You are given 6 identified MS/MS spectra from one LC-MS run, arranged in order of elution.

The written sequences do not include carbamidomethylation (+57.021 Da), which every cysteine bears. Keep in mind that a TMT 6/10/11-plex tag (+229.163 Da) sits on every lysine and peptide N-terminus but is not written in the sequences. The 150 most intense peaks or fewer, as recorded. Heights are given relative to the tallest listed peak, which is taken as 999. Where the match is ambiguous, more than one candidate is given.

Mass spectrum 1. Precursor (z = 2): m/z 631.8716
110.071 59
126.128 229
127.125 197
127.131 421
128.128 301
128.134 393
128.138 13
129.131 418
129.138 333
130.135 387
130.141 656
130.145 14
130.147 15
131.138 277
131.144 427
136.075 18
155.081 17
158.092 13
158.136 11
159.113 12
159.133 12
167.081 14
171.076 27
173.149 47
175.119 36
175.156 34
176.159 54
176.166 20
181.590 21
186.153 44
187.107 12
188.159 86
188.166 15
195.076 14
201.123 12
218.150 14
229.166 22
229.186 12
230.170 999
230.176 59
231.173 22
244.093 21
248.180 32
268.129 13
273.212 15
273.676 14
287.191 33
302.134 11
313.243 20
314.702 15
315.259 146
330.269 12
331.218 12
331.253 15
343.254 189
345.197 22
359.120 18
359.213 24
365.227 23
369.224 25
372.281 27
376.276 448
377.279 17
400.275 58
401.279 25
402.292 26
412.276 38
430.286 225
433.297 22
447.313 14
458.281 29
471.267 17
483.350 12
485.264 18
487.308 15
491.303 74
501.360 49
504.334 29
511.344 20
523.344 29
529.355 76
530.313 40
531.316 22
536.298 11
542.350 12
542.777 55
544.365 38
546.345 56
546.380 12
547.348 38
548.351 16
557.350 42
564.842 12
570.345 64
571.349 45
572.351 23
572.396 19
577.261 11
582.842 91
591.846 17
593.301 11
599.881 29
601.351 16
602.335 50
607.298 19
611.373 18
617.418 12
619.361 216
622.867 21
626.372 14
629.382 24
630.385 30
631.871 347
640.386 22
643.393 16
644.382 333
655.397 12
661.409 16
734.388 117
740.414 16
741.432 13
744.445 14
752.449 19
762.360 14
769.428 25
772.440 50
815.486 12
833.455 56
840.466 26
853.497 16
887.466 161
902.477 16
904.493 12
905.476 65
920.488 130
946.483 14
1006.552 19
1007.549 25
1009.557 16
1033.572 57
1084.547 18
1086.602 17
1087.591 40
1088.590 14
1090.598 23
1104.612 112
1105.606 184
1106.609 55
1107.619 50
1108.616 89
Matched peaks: 376.276 y(1) +K | 491.303 y(2) +D | 619.361 y(3) +Q | 734.388 y(4) +D | 833.455 y(5) +V | 920.488 y(6) +S | 343.254 b(1) +L | 430.286 b(2) +S | 529.355 b(3) +V | 644.382 b(4) +D | 772.440 b(5) +Q | 887.466 b(6) +D | 601.351 y(3)-H2O | 602.335 y(3)-NH3 | 902.477 y(6)-H2O | 412.276 b(2)-H2O | 511.344 b(3)-H2O | 626.372 b(4)-H2O | 315.259 a(1) | 402.292 a(2) | 501.360 a(3) | 744.445 a(5) | 622.867 precursor-H2O++ | 631.871 precursor++ | 159.113 SV-CO internal | 187.107 SV internal | 244.093 DQ internal | 302.134 SVD internal | 359.120 DQD internal | 230.170 intact tag | 126.128 reporter ion | 127.125 reporter ion | 127.131 reporter ion | 128.128 reporter ion | 128.134 reporter ion | 128.138 reporter ion | 129.131 reporter ion | 129.138 reporter ion | 130.135 reporter ion | 130.141 reporter ion | 130.145 reporter ion | 130.147 reporter ion | 131.138 reporter ion | 131.144 reporter ion | 231.173 intact tag iso1 | 377.279 y(1) iso1
Plausible peptides:
  LSVDQDK (0.99)
PTMs: only the fixed ones
Order not shown by the fragments: none

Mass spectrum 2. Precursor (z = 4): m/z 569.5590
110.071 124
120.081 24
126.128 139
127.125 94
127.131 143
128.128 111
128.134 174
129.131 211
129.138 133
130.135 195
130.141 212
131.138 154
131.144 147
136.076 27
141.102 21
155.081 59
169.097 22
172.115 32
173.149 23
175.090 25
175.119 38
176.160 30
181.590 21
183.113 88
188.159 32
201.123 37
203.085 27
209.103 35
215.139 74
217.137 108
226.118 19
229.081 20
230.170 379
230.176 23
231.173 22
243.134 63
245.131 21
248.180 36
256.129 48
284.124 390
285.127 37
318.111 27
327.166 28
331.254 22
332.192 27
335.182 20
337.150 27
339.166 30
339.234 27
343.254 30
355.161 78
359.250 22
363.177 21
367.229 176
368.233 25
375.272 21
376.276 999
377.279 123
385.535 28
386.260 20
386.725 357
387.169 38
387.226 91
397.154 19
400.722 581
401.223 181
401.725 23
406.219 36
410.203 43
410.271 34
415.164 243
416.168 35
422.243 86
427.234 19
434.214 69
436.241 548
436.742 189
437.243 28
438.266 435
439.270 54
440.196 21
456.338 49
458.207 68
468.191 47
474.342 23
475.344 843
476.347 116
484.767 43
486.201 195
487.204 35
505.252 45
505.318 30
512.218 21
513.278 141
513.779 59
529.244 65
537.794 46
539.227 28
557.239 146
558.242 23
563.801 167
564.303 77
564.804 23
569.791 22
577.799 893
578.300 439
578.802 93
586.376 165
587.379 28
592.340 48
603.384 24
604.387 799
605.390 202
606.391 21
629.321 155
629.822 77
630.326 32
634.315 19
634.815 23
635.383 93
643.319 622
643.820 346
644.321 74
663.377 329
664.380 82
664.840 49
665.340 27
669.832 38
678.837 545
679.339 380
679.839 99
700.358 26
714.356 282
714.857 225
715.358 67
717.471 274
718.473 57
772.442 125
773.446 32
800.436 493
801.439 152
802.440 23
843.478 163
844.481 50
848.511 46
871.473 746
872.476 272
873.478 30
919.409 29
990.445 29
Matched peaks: 376.276 y(1) +K | 475.344 y(2) +V | 604.387 y(3) +E | 717.471 y(4) +I | 848.511 y(5) +M | 367.229 b(1) +H | 438.266 b(2) +A | 592.340 b(4) +PG | 663.377 b(5) +A | 332.192 b(5)++ | 800.436 b(6) +H | 400.722 b(6)++ | 871.473 b(7) +A | 436.241 b(7)++ | 484.767 b(8)++ +P | 513.278 b(9)++ +G | 577.799 b(10)++ +E | 385.535 b(10)+++ | 643.319 b(11)++ +M | 678.837 b(12)++ +A | 714.356 b(13)++ +A | 359.250 y(1)-NH3 | 586.376 y(3)-H2O | 427.234 b(7)-H2O++ | 634.315 b(11)-H2O++ | 669.832 b(12)-H2O++ | 339.234 a(1) | 410.271 a(2) | 635.383 a(5) | 772.442 a(6) | 843.478 a(7) | 141.102 AP-CO internal | 155.081 PG internal | 169.097 AP internal | 175.090 MA-CO internal | 203.085 MA internal | 209.103 AH internal | 215.139 IE-CO internal | 217.137 MI-CO internal | 226.118 APG internal | 243.134 IE internal | 245.131 MI internal | 284.124 PGE internal | 318.111 GEM internal | 355.161 APGE internal | 363.177 PGAH internal | 415.164 PGEM internal | 434.214 PGAHA internal | 486.201 PGEMA internal | 557.239 PGEMAA internal | 110.071 immonium H | 230.170 intact tag | 126.128 reporter ion | 127.125 reporter ion | 127.131 reporter ion | 128.128 reporter ion | 128.134 reporter ion | 129.131 reporter ion | 129.138 reporter ion | 130.135 reporter ion | 130.141 reporter ion | 131.138 reporter ion | 131.144 reporter ion | 231.173 intact tag iso1 | 285.127 PGE internal iso1 | 368.233 b(1) iso1 | 377.279 y(1) iso1 | 401.223 b(6)++ iso1 | 401.725 b(6)++ iso2 | 416.168 PGEM internal iso1 | 436.742 b(7)++ iso1 | 437.243 b(7)++ iso2 | 439.270 b(2) iso1 | 476.347 y(2) iso1 | 487.204 PGEMA internal iso1 | 513.779 b(9)++ iso1 | 558.242 PGEMAA internal iso1 | 578.300 b(10)++ iso1 | 578.802 b(10)++ iso2 | 587.379 y(3)-H2O iso1 | 605.390 y(3) iso1 | 606.391 y(3) iso2 | 634.815 b(11)-H2O++ iso1 | 643.820 b(11)++ iso1 | 644.321 b(11)++ iso2 | 664.380 b(5) iso1 | 679.339 b(12)++ iso1 | 679.839 b(12)++ iso2 | 714.857 b(13)++ iso1 | 715.358 b(13)++ iso2 | 718.473 y(4) iso1 | 773.446 a(6) iso1 | 801.439 b(6) iso1 | 802.440 b(6) iso2 | 844.481 a(7) iso1 | 872.476 b(7) iso1 | 873.478 b(7) iso2
Plausible peptides:
  HAPGAHAPGEMAAMIEVK (0.99)
PTMs: only the fixed ones
Order not shown by the fragments: P3-G4

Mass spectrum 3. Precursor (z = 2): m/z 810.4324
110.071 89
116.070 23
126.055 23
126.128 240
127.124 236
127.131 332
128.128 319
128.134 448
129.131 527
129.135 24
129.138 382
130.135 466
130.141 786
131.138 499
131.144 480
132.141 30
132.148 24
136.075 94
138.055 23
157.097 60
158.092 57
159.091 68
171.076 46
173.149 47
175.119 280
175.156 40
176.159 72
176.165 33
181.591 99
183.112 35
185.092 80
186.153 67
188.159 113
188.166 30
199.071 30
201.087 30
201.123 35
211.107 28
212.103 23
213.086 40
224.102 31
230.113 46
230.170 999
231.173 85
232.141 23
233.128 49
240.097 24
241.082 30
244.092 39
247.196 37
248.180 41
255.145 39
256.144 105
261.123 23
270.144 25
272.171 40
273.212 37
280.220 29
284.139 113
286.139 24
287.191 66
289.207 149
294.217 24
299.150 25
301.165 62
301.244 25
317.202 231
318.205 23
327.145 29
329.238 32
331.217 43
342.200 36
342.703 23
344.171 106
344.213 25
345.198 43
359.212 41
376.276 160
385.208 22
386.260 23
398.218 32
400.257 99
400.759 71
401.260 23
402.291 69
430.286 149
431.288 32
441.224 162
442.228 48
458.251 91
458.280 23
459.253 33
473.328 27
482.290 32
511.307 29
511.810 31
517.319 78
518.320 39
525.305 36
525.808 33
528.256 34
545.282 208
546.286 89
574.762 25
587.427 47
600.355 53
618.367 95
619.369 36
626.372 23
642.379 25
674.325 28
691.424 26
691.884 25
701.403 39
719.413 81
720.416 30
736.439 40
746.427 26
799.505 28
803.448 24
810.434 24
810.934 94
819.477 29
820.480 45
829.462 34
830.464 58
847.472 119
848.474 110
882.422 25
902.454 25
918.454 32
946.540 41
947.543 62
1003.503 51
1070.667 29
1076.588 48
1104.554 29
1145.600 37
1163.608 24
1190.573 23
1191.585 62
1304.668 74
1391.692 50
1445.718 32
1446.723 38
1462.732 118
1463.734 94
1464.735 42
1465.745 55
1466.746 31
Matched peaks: 175.119 y(1) +R | 458.251 y(3) +PW | 545.282 y(4) +S | 674.325 y(5) +E | 1190.573 y(10) | 317.202 b(1) +S | 430.286 b(2) +L | 517.319 b(3) +S | 618.367 b(4) +T | 719.413 b(5) +T | 847.472 b(6) +Q | 946.540 b(7) +V | 158.092 y(1)-NH3 | 344.171 y(2)-NH3 | 441.224 y(3)-NH3 | 528.256 y(4)-NH3 | 600.355 b(4)-H2O | 701.403 b(5)-H2O | 829.462 b(6)-H2O | 289.207 a(1) | 402.291 a(2) | 819.477 a(6) | 810.434 precursor++ | 159.091 immonium W | 230.170 intact tag | 126.128 reporter ion | 127.124 reporter ion | 127.131 reporter ion | 128.128 reporter ion | 128.134 reporter ion | 129.131 reporter ion | 129.135 reporter ion | 129.138 reporter ion | 130.135 reporter ion | 130.141 reporter ion | 131.138 reporter ion | 131.144 reporter ion | 132.141 reporter ion iso1 | 132.148 reporter ion iso1 | 231.173 intact tag iso1 | 318.205 b(1) iso1 | 431.288 b(2) iso1 | 442.228 y(3)-NH3 iso1 | 459.253 y(3) iso1 | 518.320 b(3) iso1 | 546.286 y(4) iso1 | 619.369 b(4) iso1 | 720.416 b(5) iso1 | 848.474 b(6) iso1
Plausible peptides:
  SLSTTQVESPWR (0.99)
PTMs: only the fixed ones
Order not shown by the fragments: P10-W11

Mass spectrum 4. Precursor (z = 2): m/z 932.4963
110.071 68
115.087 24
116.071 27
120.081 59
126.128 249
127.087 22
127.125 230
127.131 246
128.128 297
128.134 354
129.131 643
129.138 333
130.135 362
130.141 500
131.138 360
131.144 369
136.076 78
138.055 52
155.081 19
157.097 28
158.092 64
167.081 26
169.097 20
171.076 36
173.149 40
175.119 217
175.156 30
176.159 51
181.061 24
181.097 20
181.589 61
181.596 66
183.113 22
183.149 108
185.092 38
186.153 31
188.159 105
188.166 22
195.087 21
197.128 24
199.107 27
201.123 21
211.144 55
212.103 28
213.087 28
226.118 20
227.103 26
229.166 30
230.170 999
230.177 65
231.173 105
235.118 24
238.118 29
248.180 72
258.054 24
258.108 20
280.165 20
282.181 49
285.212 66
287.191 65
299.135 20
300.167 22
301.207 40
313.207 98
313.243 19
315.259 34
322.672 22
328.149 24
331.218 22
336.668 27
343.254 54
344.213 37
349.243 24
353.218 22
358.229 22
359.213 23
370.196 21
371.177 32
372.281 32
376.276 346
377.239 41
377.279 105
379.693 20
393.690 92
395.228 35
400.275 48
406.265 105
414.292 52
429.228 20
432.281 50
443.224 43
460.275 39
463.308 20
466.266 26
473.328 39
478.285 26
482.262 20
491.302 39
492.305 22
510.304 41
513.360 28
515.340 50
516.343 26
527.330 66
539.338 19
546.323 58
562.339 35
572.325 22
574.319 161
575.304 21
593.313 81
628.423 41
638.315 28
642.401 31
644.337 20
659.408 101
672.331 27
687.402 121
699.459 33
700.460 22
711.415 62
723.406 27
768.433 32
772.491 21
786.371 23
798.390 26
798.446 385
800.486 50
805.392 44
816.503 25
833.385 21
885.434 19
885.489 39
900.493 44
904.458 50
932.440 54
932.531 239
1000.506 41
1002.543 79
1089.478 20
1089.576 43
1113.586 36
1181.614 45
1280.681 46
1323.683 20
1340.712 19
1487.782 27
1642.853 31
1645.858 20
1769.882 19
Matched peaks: 175.119 y(1) +R | 527.330 y(5) | 711.415 y(7) +PS | 798.446 y(8) +S | 1000.506 y(10) +SD | 1113.586 y(11) +I | 1340.712 y(13) +NI | 1487.782 y(14) +F | 638.315 b(3) +M(+15.99)FN | 158.092 y(1)-NH3 | 300.167 y(3)-NH3 | 510.304 y(5)-NH3 | 1323.683 y(13)-NH3 | 460.275 b(2)-CH4SO | 574.319 b(3)-CH4SO | 687.402 b(4)-CH4SO | 800.486 b(5)-CH4SO | 1002.543 b(7)-CH4SO | 1089.576 b(8)-CH4SO | 900.493 precursor-CH4SO++ | 120.081 immonium F | 230.170 intact tag | 126.128 reporter ion | 127.125 reporter ion | 127.131 reporter ion | 128.128 reporter ion | 128.134 reporter ion | 129.131 reporter ion | 129.138 reporter ion | 130.135 reporter ion | 130.141 reporter ion | 131.138 reporter ion | 131.144 reporter ion | 231.173 intact tag iso1
Plausible peptides:
  M(+15.99)FNIISDSPSPIAAR (0.99)
PTMs: oxidation on M1
Order not shown by the fragments: S6-D7, P9-S10, P11-A14

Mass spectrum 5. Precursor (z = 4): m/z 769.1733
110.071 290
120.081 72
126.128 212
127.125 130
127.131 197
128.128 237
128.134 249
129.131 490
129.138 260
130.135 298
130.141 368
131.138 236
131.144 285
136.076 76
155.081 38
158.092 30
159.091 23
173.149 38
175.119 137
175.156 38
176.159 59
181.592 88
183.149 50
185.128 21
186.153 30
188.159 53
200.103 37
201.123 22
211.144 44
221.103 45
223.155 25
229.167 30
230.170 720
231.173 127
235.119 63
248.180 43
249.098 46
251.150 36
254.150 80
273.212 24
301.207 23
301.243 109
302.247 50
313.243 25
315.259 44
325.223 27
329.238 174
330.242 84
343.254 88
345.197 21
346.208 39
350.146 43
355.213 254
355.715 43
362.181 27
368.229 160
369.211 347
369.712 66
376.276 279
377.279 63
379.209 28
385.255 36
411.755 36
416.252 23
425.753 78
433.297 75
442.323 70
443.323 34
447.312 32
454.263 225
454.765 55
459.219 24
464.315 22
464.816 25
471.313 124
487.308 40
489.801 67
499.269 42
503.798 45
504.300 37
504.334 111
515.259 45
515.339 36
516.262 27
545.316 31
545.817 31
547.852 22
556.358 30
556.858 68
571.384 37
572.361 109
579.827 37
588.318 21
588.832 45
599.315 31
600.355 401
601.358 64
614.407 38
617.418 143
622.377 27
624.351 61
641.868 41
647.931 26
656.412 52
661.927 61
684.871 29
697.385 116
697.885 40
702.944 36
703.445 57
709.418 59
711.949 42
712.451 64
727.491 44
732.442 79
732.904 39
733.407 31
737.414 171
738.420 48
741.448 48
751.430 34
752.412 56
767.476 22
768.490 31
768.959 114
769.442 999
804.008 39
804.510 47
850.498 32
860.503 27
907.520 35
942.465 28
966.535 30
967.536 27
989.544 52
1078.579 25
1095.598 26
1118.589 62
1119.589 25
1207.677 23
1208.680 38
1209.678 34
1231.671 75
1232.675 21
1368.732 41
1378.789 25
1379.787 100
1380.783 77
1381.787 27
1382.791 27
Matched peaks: 376.276 y(1) +K | 504.334 y(2) +Q | 617.418 y(3) +L | 732.442 y(4) +D | 860.503 y(5) +Q | 989.544 y(6) +E | 1118.589 y(7) +E | 1231.671 y(8) +L | 1368.732 y(9) +H | 684.871 y(9)++ | 343.254 b(1) +L | 471.313 b(2) +Q | 600.355 b(3) +E | 737.414 b(4) +H | 369.211 b(4)++ | 850.498 b(5) +L | 425.753 b(5)++ | 907.520 b(6) +G | 454.263 b(6)++ | 503.798 b(7)++ +V | 697.385 b(11)++ | 732.904 b(12)++ +A | 487.308 y(2)-NH3 | 545.316 b(8)-H2O++ | 588.832 b(9)-H2O++ | 624.351 b(10)-H2O++ | 315.259 a(1) | 572.361 a(3) | 709.418 a(4) | 185.128 AL internal | 200.103 AQ internal | 201.123 VT internal | 223.155 HL-CO internal | 251.150 HL internal | 379.209 LQH internal | 110.071 immonium H | 230.170 intact tag | 126.128 reporter ion | 127.125 reporter ion | 127.131 reporter ion | 128.128 reporter ion | 128.134 reporter ion | 129.131 reporter ion | 129.138 reporter ion | 130.135 reporter ion | 130.141 reporter ion | 131.138 reporter ion | 131.144 reporter ion | 231.173 intact tag iso1 | 369.712 b(4)++ iso1 | 377.279 y(1) iso1 | 454.765 b(6)++ iso1 | 504.300 b(7)++ iso1 | 545.817 b(8)-H2O++ iso1 | 601.358 b(3) iso1 | 697.885 b(11)++ iso1 | 733.407 b(12)++ iso1 | 738.420 b(4) iso1 | 1119.589 y(7) iso1 | 1232.675 y(8) iso1
Plausible peptides:
  LQEHLGVTSAQALQHLEEQDLQK (0.99)
PTMs: only the fixed ones
Order not shown by the fragments: T8-Q11, L13-Q14

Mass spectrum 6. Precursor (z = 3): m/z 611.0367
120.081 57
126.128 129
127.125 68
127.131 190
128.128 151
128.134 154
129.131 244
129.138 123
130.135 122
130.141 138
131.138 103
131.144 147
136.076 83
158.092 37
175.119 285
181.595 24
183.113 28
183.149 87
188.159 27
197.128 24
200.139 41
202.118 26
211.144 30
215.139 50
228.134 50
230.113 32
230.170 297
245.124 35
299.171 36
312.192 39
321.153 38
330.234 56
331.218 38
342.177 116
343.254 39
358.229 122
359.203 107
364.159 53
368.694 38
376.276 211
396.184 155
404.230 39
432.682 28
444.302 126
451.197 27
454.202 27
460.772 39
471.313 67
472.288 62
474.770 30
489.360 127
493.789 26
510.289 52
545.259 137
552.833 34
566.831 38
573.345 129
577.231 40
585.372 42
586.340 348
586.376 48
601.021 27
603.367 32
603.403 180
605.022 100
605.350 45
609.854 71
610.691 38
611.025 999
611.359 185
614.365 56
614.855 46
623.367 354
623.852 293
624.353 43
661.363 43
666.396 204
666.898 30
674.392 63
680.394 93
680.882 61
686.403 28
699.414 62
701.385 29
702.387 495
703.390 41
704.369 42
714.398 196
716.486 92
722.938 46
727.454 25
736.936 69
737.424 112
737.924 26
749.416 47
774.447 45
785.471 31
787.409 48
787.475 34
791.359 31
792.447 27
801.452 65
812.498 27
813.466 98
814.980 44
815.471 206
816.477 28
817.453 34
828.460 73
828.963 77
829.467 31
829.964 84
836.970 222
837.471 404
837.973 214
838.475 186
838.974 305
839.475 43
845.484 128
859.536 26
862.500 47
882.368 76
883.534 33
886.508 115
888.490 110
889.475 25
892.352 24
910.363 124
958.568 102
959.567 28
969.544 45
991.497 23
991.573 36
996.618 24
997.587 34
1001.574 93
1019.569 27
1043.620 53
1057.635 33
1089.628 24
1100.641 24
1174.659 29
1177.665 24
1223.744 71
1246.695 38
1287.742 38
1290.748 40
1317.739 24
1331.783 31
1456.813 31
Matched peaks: 376.276 y(1) +K | 489.360 y(2) +L | 603.403 y(3) +N | 716.486 y(4) +L | 331.218 b(1) +T | 444.302 b(2) +I | 573.345 b(3) +E | 702.387 b(4) +E | 815.471 b(5) +L | 886.508 b(6) +A | 586.376 y(3)-NH3 | 969.544 b(7)-H2O | 674.392 a(4) | 787.475 a(5) | 230.170 intact tag | 126.128 reporter ion | 127.125 reporter ion | 127.131 reporter ion | 128.128 reporter ion | 128.134 reporter ion | 129.131 reporter ion | 129.138 reporter ion | 130.135 reporter ion | 130.141 reporter ion | 131.138 reporter ion | 131.144 reporter ion | 703.390 b(4) iso1 | 816.477 b(5) iso1
Plausible peptides:
  TIEELATQLNLK (0.99)
PTMs: only the fixed ones
Order not shown by the fragments: T7-Q8

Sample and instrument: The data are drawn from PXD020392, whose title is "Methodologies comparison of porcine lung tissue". The sample originates from Sus scrofa domesticus. Lung proteins extracted by boiling in SDS/NP-40 lysis buffer, BCA and in-gel quantitation, TMT 11-plex labelling, peptide fractionation, Orbitrap LC-MS with MS2, SPS-MS3 or RTS-MS3 acquisition. Recorded for this sample: material: lung tissue; tmt mix: control and hydrogen sulfide inhalation lung samples; fraction: fraction 4. The digest was prepared with trypsin. The fragmentation method was HCD, and the measurements were made on Orbitrap Fusion Lumos.